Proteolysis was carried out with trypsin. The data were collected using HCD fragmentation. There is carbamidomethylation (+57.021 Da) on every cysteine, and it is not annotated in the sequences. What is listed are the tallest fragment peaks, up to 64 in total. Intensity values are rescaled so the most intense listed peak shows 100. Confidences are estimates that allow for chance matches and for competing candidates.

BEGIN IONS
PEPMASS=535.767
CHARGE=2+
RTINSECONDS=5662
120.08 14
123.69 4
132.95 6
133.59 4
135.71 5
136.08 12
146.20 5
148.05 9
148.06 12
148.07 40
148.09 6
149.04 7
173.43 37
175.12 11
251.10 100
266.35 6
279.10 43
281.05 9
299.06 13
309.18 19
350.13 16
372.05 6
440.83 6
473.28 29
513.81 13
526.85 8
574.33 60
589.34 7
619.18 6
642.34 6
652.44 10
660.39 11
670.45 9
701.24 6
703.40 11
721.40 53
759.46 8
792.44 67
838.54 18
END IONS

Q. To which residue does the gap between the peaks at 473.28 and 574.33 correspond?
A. The observed gap, 101.05, agrees with the residue mass of threonine (T), 101.05.

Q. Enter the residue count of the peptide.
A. Its length is 10 residues.

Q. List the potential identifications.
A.
1) DYAFTGAIGR [99%]

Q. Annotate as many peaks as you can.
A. 120.08 (imm(F)), 136.08 (imm(Y)), 175.12 (y1), 251.10 (a2), 279.10 (b2), 350.13 (b3), 473.28 (y5), 574.33 (y6), 703.40 (y7-18), 721.40 (y7), 792.44 (y8)

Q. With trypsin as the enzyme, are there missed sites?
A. Zero missed sites.

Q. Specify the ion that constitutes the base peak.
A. The peak at m/z 251.10 is assigned to a2, which represents the first 2 residues (DY), charge 1+, minus CO.